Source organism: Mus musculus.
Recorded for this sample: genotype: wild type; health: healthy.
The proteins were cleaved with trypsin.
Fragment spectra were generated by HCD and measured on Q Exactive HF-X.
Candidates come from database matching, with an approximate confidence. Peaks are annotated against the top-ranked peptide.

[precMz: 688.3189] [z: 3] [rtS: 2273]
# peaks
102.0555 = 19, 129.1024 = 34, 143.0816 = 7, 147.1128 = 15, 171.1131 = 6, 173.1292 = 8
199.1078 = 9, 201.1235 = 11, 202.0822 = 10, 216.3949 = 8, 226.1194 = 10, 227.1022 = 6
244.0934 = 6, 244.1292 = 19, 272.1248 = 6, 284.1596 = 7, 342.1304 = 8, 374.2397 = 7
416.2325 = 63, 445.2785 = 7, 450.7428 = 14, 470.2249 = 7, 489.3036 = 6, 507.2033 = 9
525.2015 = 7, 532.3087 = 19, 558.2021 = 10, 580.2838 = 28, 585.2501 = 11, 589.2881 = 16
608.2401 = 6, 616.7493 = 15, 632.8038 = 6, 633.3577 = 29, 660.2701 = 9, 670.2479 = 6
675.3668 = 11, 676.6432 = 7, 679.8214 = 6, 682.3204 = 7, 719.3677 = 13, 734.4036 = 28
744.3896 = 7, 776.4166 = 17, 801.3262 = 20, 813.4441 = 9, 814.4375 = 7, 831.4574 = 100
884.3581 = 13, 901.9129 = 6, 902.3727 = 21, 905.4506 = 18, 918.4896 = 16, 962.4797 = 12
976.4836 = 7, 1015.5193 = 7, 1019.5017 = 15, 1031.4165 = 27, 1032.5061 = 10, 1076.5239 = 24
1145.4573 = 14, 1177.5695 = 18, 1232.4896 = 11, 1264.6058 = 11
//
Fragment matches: 147.1128 is y1 +K, 374.2397 is y3 +NL, 445.2785 is y4 +A, 532.3087 is y5 +S, 633.3577 is y6 +T, 734.4036 is y7 +T, 831.4574 is y8 +P, 416.2325 is y8(2+), 918.4896 is y9 +S, 244.1292 is b2 +KD, 470.2249 is b4 +PE, 585.2501 is b5 +D, 801.3262 is b7 +TD, 902.3727 is b8 +T, 1031.4165 is b9 +E, 1145.4573 is b10 +N, 1232.4896 is b11 +S, 616.7493 is b11(2+), 129.1024 is y1-H2O, 813.4441 is y8-H2O, 814.4375 is y8-NH3, 450.7428 is y9-H2O(2+), 226.1194 is b2-H2O, 227.1022 is b2-NH3, 884.3581 is b8-H2O, 507.2033 is b9-H2O(2+), 608.2401 is b11-NH3(2+), 682.3204 is precursor-H2O(3+), 171.1131 is int. PT-CO, 199.1078 is int. PT, 202.0822 is int. NS, 244.0934 is int. EN, 342.1304 is int. DPE, 558.2021 is int. PEDTD, 102.0555 is imm. E
Assignment: KDPEDTDTENSPTTSANLK (99%)
Modifications: none; Formula: C83H135N23O38; Theoretical neutral mass: 2061.9338 Da; Mass error: +0.5 ppm; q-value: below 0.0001; From protein: Brain enriched myelin associated protein 1 (Bcas1, E9Q8Q5)
Likely co-fragmented peptide: AAEEAWTQSQQK (2+), giving 143.0816 is b2, 272.1248 is b3, 719.3677 is y6, 905.4506 is y7, 976.4836 is y8